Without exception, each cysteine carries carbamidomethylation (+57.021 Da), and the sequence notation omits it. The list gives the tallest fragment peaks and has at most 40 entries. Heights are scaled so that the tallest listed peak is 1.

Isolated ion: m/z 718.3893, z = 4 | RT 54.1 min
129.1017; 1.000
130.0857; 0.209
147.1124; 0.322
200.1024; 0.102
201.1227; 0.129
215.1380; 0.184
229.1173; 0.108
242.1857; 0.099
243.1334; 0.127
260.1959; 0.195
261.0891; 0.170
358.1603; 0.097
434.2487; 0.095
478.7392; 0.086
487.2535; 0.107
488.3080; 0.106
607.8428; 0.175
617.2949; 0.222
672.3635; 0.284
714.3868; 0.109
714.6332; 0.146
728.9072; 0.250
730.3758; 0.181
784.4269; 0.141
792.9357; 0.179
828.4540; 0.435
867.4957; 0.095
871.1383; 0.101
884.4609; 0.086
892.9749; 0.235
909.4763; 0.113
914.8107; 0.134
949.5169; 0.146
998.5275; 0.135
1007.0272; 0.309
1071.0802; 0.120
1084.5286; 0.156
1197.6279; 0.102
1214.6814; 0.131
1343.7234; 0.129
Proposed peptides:
  KMEIDLKDLEAQIEAANKARDEVIK [0.99]
Modifications: none; Molecular formula: C123H212N34O42S; Calculated mass: 2869.5219 Da; Precursor mass error: +2.2 ppm; Protein: Myosin-10 (MYH10, P35580); Neutral mass: 2869.528 Da; Order taken from the database: E3-D5, A15-D21, E22-V23
Annotation: y1-H2O = 129.1017 | y1-NH3 = 130.0857 | y1 = 147.1124 | AQ internal = 200.1024 | ID-CO internal = 201.1227 | EI-CO internal = 215.1380 | ID internal = 229.1173 | y2-H2O = 242.1857 | EI internal = 243.1334 | y2 = 260.1959 | ME internal = 261.0891 | EID internal = 358.1603 | b8-NH3 2+ = 478.7392 | b8 2+ = 487.2535 | y4 = 488.3080 | y11 2+ = 607.8428 | b5 = 617.2949 | y12 2+ = 672.3635 | y19 3+ = 714.3868 | y13 2+ = 728.9072 | b6 = 730.3758 | y14-NH3 2+ = 784.4269 | y14 2+ = 792.9357 | y15 2+ = 828.4540 | y23 3+ = 871.1383 | y16-NH3 2+ = 884.4609 | y16 2+ = 892.9749 | y24 3+ = 914.8107 | y17 2+ = 949.5169 | y18 2+ = 1007.0272 | y19 2+ = 1071.0802 | y11 = 1214.6814 | y12 = 1343.7234

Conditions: In terms of species, the sample is from Homo sapiens. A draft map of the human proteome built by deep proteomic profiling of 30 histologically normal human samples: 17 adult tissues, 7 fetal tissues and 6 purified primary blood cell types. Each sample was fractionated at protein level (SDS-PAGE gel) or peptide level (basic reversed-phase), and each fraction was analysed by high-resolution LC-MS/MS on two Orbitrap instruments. The sample: clinical group: histologically normal; time: fetal; material: heart; extract: basic reversed-phase peptide fractionation; method: basic reversed-phase fractionation, LTQ Orbitrap Elite; fraction: 13. Proteolysis was carried out with trypsin. Fragmented by HCD.